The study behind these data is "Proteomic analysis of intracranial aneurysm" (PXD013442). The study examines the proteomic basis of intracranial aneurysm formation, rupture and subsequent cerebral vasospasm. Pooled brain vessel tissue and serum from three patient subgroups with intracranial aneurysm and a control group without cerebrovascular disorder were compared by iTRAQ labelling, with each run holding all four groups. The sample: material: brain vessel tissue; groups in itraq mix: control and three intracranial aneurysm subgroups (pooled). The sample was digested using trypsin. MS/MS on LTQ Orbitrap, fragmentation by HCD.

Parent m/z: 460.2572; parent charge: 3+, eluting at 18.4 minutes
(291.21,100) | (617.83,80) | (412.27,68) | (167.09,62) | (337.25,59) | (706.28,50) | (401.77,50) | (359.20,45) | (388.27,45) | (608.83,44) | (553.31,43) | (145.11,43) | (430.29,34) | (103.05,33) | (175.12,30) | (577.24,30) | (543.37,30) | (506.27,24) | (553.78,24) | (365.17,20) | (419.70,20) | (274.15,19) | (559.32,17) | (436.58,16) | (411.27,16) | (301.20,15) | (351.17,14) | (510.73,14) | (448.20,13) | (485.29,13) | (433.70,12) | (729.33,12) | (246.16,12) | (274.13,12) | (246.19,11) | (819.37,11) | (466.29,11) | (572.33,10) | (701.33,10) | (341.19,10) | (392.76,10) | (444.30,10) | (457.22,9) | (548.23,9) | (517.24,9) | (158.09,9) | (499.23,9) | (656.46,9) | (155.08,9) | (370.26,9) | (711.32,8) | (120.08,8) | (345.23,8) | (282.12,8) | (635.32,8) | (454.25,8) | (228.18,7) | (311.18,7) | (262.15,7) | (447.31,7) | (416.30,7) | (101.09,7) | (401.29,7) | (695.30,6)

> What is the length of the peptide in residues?
8 residues in total.

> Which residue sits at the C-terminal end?
K, that is, lysine.

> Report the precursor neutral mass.
1377.750 Da [(m/z − 1.00728) × 3].

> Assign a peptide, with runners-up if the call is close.
1. (+144.10)-EC(+71.04)EEIIRK(+144.10) | 90%

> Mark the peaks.
- y1, 291.21
- y2, 447.31
- y4^2+, 337.25
- y5^2+, 401.77
- y6^2+, 466.29
- y7^2+, 553.31
- b1, 274.15
- b2, 448.20
- b3, 577.24
- b4, 706.28
- b5, 819.37
- y2-17, 430.29
- y3-17, 543.37
- y4-17, 656.46
- y5-18^2+, 392.76
- a1, 246.16
- p-18^3+, 454.25
- tag ion, 145.11

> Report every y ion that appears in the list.
y1, y2, y4, y5, y6 and y7.

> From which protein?
Fibrinogen beta chain (FGB, P02675), residues 240 to 247.